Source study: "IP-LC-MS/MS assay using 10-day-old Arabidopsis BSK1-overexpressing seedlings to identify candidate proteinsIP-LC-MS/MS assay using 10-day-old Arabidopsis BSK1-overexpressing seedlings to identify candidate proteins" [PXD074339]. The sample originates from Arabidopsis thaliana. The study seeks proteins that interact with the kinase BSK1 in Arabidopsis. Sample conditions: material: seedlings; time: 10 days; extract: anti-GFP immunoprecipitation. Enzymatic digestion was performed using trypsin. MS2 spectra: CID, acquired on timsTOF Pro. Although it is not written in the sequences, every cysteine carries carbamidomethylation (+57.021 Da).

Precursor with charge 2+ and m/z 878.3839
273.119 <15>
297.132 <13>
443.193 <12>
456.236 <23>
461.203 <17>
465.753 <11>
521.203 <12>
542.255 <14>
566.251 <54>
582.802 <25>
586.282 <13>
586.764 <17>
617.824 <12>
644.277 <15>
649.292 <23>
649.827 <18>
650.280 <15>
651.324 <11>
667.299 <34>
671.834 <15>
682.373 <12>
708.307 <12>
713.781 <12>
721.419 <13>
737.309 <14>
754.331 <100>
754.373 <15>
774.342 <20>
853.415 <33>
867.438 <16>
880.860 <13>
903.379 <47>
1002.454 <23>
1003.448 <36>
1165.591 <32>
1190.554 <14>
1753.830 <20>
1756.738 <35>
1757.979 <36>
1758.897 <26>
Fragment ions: 566.251 is y6; 667.299 is y7 +T; 754.331 is y8 +S; 853.415 is y9 +V; 456.236 is b4; 774.342 is b7 +CSA; 903.379 is b8 +E; 1002.454 is b9 +V; 1190.554 is b11 +ST; 273.119 is y3-18; 461.203 is y5-18; 649.292 is y7-18; 650.280 is y7-17; 737.309 is y8-17; 644.277 is int PVCSAE
Call: VCPVCSAEVSTSTSGQS (prob. 90%)
PTMs: only the fixed ones
Calculated mass: 1754.7451 Da
Precursor neutral mass: 1754.753 Da